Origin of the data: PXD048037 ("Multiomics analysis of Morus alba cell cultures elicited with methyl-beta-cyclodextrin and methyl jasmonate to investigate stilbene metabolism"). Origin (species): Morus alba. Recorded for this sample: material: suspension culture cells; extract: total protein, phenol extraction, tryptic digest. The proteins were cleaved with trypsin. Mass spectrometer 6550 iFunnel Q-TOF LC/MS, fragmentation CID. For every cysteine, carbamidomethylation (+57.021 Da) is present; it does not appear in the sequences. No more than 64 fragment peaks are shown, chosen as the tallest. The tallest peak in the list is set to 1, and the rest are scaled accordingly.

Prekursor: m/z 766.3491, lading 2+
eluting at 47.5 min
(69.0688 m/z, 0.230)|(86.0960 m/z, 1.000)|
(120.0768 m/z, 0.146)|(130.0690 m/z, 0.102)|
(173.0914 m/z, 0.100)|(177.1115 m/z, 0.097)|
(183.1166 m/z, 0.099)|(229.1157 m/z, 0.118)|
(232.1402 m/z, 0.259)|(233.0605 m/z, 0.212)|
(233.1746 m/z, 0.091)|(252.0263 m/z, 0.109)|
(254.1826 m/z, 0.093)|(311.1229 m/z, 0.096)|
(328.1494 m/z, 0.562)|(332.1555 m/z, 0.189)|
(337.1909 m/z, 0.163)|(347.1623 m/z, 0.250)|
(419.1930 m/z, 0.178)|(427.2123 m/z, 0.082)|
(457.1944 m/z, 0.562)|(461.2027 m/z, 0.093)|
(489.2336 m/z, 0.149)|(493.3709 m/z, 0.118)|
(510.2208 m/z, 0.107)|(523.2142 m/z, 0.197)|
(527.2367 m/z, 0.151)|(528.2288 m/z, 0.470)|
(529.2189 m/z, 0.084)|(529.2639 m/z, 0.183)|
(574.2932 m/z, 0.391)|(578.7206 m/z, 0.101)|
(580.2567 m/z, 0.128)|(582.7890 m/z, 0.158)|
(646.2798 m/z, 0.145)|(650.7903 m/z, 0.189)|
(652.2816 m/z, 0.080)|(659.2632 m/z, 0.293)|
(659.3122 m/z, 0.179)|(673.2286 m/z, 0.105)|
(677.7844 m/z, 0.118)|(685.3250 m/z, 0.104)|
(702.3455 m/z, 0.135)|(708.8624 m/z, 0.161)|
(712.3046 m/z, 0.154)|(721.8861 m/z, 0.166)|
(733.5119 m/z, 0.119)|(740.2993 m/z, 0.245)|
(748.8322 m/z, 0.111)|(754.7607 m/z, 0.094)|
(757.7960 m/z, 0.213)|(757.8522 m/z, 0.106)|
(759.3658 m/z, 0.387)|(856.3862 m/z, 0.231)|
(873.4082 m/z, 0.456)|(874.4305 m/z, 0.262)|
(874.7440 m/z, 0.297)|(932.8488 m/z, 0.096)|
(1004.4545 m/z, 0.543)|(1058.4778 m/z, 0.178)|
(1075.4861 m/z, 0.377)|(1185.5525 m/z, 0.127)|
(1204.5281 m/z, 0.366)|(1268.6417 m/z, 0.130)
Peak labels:
m/z 232.1402: y2 +GR
m/z 347.1623: y3 +D
m/z 574.2932: y5 +NL
m/z 702.3455: y6 +Q
m/z 759.3658: y7 +G
m/z 873.4082: y8 +N
m/z 1004.4545: y9 +M
m/z 1075.4861: y10 +A
m/z 1204.5281: y11 +E
m/z 659.3122: y12 2+ +I
m/z 328.1494: b3 +[+27.9949]-DAI
m/z 457.1944: b4 +E
m/z 528.2288: b5 +A
m/z 659.2632: b6 +M
m/z 685.3250: y6-NH3
m/z 856.3862: y8-NH3
m/z 1058.4778: y10-NH3
m/z 650.7903: y12-NH3 2+
m/z 510.2208: b5-H2O
m/z 229.1157: internal LD
m/z 86.0960: imm(L/I)
Peptide call: [+27.9949]-DAIEAMNGQNLDGR
ID confidence: fairly confident, 90%
Alternative assignments: none in contention
Molecular formula: C60H98N20O25S; Monoisotopic mass: 1530.6733 Da; Error: +6.8 ppm; Share of listed intensity explained: 54%; Backbone bonds with an ion: 10 of 13; Source protein: Glycine-rich RNA-binding protein 7 (L484_018550, W9QGZ6); Location: 79-92; Precursor neutral mass: 1530.684 Da; Order not fixed by the main ion series: D1-A2, N10-L11, G13-R14